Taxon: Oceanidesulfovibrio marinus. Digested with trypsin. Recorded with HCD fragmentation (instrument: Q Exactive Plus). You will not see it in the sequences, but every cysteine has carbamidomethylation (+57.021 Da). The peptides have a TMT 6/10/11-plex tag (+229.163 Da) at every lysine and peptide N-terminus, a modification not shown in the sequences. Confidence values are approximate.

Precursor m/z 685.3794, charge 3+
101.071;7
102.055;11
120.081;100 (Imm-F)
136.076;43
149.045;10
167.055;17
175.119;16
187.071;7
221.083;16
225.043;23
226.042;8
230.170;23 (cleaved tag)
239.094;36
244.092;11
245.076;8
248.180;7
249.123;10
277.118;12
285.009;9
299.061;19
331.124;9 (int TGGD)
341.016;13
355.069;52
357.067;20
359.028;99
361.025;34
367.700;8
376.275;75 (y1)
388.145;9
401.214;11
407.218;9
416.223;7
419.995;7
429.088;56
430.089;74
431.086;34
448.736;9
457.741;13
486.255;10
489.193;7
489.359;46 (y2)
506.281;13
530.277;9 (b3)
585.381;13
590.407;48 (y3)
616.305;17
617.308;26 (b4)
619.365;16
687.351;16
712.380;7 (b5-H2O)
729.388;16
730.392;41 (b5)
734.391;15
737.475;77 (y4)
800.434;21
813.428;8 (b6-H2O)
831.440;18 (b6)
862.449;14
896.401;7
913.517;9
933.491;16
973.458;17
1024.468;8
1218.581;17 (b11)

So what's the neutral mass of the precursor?
2053.116 Da. Working: subtract the proton mass 1.00728 from the m/z, then multiply by 3.

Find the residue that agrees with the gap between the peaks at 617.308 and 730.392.
The spacing comes out at 113.084. That corresponds to leucine or isoleucine (L/I), residue mass 113.084.

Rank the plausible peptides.
NDASITTGGDGVFTLK
Estimated confidence: confident
Close rivals: none close
Probably mixed in: EFIDQAFNEITDPER (3+, m/z 685.01): 175.119 = y1, 401.214 = y3, 506.281 = b2, 619.365 = b3, 734.391 = b4, 862.449 = b5, 933.491 = b6, 973.458 = y8